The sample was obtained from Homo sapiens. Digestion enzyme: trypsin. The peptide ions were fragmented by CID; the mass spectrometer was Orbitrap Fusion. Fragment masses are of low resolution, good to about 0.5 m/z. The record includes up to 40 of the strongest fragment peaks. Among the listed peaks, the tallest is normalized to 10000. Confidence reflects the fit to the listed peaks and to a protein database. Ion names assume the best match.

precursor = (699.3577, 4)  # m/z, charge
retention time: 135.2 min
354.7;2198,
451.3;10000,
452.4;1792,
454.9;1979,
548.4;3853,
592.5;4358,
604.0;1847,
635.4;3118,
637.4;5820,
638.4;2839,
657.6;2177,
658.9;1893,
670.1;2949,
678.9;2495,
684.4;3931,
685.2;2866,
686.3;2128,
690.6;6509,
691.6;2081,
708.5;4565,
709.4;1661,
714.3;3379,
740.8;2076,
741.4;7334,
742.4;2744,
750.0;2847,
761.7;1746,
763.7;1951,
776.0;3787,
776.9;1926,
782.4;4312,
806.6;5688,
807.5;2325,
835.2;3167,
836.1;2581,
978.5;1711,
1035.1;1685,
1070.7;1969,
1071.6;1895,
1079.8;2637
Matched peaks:
y1	451.3
y2	637.4
y3	708.5
y3²⁺	354.7
y5²⁺	454.9
y7²⁺	592.5
y9²⁺	684.4
y11²⁺	763.7
b4	741.4
b10²⁺	635.4
b12²⁺	714.3
b13²⁺	750.0
b14²⁺	806.6
b15²⁺	835.2
b19²⁺	1079.8
b18-H2O²⁺	1035.1
b19-H2O²⁺	1070.7
y1 M+1	452.4
y2 M+1	638.4
y3 M+1	709.4
b4 M+1	742.4
Suggested sequence: [+304.2071]-YDSAPATDGSGTALGW[+31.9898]TVAWK[+304.2071] (probable, 85%)
Formula: C113[13C]14H190N26[15N]4O40; Intensity explained: 60%; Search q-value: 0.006; Source protein: Streptavidin (P22629); Position in protein: 84-104; Species: Streptomyces avidinii; Precursor neutral mass: 2793.402 Da; Order not shown by the fragments: Y1-A4, P5-S10, G11-T12, T17-V18